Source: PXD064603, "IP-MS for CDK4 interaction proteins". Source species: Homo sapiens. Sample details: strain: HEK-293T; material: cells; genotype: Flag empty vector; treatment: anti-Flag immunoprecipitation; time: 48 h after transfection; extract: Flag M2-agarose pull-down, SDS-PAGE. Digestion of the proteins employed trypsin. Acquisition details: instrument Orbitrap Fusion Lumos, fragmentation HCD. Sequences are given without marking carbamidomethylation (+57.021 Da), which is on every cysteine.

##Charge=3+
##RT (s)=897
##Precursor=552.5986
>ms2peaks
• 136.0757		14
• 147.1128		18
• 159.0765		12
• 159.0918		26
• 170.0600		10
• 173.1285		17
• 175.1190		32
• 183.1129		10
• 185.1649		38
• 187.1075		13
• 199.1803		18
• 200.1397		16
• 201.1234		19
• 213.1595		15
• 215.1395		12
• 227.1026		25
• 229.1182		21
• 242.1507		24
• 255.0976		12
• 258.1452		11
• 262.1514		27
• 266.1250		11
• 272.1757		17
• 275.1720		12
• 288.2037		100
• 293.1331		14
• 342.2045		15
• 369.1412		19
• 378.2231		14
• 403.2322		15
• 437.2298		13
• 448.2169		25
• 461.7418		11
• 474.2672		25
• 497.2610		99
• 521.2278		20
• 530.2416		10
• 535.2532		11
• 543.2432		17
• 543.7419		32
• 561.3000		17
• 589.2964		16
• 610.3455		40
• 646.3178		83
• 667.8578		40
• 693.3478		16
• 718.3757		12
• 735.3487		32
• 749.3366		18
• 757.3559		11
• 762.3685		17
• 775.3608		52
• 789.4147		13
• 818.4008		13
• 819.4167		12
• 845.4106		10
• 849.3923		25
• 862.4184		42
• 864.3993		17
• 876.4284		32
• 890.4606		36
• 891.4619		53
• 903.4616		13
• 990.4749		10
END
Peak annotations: Imm-W at 159.0918, y1 at 175.1190, a2 at 272.1757, y2 at 288.2037, y3 at 403.2322, b3 at 437.2298, y4 at 474.2672, y5 at 589.2964, y6 at 646.3178, b5 at 693.3478, y13++ at 735.3487, y7-H2O at 757.3559, b6-H2O at 762.3685, y7 at 775.3608, b7-NH3 at 864.3993
Best candidate: WIHQQSTEGDADIR
Certainty: firm, 99%
Molecular formula: C70H106N22O25; Precursor error: +2.4 ppm; From protein: Death-associated protein kinase 1 (DAPK1, P53355); Precursor neutral mass: 1654.774 Da; Order not fixed by the main ion series: I2-H3, S6-T7